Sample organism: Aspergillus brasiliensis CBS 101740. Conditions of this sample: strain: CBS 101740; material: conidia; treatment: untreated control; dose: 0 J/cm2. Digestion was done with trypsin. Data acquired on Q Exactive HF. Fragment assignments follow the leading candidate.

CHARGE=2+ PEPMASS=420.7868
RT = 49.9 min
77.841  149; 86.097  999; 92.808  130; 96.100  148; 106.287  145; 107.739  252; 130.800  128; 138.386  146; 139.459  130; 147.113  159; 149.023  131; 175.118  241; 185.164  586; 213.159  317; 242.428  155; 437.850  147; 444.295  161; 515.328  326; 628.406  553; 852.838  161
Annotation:
175.118  y1 +R
444.295  y4 +IVG
515.328  y5 +A
628.406  y6 +L
213.159  b2 +IV
185.164  a2
86.097  imm(L/I)
Possible peptides: {"IVLAIVGR": 0.99}
Modified residues: none
Mass error: -0.3 ppm
From protein: SCD domain-containing protein (ASPBRDRAFT_137034, A0A1L9U5D4)
Residues: 1068-1075
Taxon: Aspergillus brasiliensis
Precursor neutral mass: 839.559 Da